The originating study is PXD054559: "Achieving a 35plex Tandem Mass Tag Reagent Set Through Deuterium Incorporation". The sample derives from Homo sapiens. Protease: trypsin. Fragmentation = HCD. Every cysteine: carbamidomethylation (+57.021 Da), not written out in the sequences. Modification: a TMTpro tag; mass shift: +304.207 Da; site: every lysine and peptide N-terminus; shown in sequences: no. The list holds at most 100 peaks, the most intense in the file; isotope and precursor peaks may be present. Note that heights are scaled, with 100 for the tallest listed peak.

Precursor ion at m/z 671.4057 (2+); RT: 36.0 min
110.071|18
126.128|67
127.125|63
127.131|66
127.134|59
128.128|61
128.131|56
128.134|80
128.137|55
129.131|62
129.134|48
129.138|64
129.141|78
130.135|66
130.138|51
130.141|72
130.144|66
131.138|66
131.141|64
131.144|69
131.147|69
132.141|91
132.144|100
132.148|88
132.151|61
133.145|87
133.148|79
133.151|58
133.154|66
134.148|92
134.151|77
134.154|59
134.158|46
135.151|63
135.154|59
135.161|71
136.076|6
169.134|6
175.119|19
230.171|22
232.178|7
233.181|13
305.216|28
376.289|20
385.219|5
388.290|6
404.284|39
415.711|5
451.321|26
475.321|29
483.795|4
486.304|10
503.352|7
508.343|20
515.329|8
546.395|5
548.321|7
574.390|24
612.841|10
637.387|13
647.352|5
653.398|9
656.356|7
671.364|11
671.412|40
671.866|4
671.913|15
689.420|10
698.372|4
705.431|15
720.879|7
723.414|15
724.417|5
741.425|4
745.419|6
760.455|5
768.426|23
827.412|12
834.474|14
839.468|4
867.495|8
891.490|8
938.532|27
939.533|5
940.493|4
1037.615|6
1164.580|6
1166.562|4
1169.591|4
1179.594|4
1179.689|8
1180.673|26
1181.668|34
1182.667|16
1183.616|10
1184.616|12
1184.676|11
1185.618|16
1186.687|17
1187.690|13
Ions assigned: {"451.321": "y1 +K", "653.398": "y3 +AM", "768.426": "y4 +D", "839.468": "y5 +A", "938.532": "y6 +V", "404.284": "b1 +V", "503.352": "b2 +V", "574.390": "b3 +A", "689.420": "b4 +D", "760.455": "b5 +A", "891.490": "b6 +M", "376.289": "a1", "546.395": "a3", "671.412": "precursor 2+", "305.216": "tag ion", "126.128": "tag reporter", "127.125": "tag reporter", "127.131": "tag reporter", "127.134": "tag reporter", "128.128": "tag reporter", "128.131": "tag reporter", "128.134": "tag reporter", "128.137": "tag reporter", "129.131": "tag reporter", "129.134": "tag reporter", "129.138": "tag reporter", "129.141": "tag reporter", "130.135": "tag reporter", "130.138": "tag reporter", "130.141": "tag reporter", "130.144": "tag reporter", "131.138": "tag reporter", "131.141": "tag reporter", "131.144": "tag reporter", "131.147": "tag reporter", "132.141": "tag reporter", "132.144": "tag reporter", "132.148": "tag reporter", "132.151": "tag reporter", "133.145": "tag reporter", "133.148": "tag reporter", "133.151": "tag reporter", "133.154": "tag reporter", "134.148": "tag reporter", "134.151": "tag reporter", "134.154": "tag reporter", "134.158": "tag reporter", "135.151": "tag reporter", "135.154": "tag reporter", "135.161": "tag reporter", "671.913": "precursor 2+ isotope", "939.533": "y6 isotope"}
Peptide candidates:
* VVADAMK (confidence 99%)
Chemical formula: C47[13C]14H106N10[15N]4O16S
Calculated mass: 1340.7983 Da
Matched intensity: 84%
From protein: Unconventional myosin-Id (MYO1D, O94832)
Position in protein: 249-255